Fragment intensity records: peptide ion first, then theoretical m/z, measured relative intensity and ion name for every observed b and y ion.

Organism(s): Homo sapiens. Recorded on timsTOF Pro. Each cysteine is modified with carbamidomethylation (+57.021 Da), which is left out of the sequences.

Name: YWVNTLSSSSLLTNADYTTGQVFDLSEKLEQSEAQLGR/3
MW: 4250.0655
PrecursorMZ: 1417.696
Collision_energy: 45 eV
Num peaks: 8
350.150 73 b2
449.218 24 b3
664.309 87 b5
760.395 73 y7
777.393 45 b6
888.453 100 y8
1038.489 64 b9
1452.737 94 b13

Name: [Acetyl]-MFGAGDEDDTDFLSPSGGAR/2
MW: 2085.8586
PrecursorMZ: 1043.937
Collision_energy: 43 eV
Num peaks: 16
321.127 58 b2
378.148 29 b3
447.231 48 y5
449.185 53 b4
544.284 100 y6
631.316 82 y7
744.400 42 y8
750.276 20 b7
865.303 24 b8
891.468 20 y9
980.330 10 b9
1006.495 23 y10
1107.543 32 y11
1222.570 40 y12
1337.597 27 y13
1343.473 15 b12

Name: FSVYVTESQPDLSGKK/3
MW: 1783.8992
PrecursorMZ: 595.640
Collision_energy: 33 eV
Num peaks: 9
419.261 50 y4
497.239 29 b4
697.356 4 b6
744.425 100 y7
872.484 41 y8
959.516 20 y9
1088.558 43 y10
1189.606 32 y11
1288.674 35 y12

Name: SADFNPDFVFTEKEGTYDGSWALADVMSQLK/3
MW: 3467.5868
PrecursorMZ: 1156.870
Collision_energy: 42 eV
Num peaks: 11
260.197 74 y2
502.776 94 y9^2
535.215 57 b5
631.334 100 y11^2
820.423 79 y7
891.460 93 y8
993.431 53 b9
1004.544 32 y9
1075.582 70 y10
1288.123 46 y23^2
1467.697 54 y26^2

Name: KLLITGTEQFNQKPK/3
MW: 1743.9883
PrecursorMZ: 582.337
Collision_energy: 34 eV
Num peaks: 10
244.166 57 y2
372.261 89 y3
614.362 51 y5
626.424 79 b6
639.328 71 y11^2
695.870 57 y12^2
727.471 51 b7
761.430 51 y6
808.954 72 y14^2
889.489 100 y7

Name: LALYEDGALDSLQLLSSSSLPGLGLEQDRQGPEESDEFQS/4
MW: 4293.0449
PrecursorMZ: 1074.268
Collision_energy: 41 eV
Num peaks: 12
590.318 67 b5
705.345 66 b6
833.404 34 b8
946.488 31 b9
1061.515 34 b10
1109.498 68 y20^2
1124.438 15 y10
1166.040 77 y21^2
1253.072 50 y23^2
1340.104 100 y25^2
1389.690 34 b13
1396.646 18 y26^2

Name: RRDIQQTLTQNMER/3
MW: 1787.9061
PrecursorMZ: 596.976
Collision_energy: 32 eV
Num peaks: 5
549.245 31 y4
556.812 100 b9^2
677.304 48 y5
778.351 70 y6
992.483 46 y8